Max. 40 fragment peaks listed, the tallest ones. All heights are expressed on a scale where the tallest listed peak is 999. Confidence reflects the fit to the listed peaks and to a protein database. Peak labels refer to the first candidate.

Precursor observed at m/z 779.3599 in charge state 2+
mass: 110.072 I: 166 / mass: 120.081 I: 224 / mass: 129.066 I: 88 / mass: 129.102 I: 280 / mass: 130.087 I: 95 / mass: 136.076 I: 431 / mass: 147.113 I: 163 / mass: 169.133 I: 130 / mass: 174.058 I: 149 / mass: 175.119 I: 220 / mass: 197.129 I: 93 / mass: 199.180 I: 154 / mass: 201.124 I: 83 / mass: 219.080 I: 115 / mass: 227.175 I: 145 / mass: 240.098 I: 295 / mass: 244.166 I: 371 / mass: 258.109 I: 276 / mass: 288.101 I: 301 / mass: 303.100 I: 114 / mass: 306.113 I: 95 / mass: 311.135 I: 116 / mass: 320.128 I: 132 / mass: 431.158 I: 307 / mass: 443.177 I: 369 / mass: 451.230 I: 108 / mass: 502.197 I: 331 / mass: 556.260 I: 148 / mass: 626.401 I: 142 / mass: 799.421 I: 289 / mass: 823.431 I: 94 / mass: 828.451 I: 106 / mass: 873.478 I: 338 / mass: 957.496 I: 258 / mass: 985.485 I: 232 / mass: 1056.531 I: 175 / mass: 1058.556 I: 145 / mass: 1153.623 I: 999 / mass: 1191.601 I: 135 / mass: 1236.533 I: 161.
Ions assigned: 147.113 = y1; 244.166 = y2; 799.421 = y7; 985.485 = y9; 1056.531 = y10; 174.058 = b1; 303.100 = b2; 431.158 = b3; 502.197 = b4; 129.102 = y1-18; 130.087 = y1-17; 240.098 = internal AGE-18; 258.109 = internal AGE; 443.177 = internal PTED; 556.260 = internal PTEDI
Peptide matches:
1. (ac)-MEQAAGEPTEDIPK: firm
Theoretical neutral mass: 1556.7028 Da
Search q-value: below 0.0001
Taxon: Ovis aries

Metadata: Material from Ovis aries was analysed. Sample conditions: material: primary lymphatic muscle cells (cultured); medium: DMEM high glucose with 10% fetal bovine serum; pooling: cells pooled from three sheep by leg of origin. Protease: trypsin. The instrument in this experiment was Q Exactive.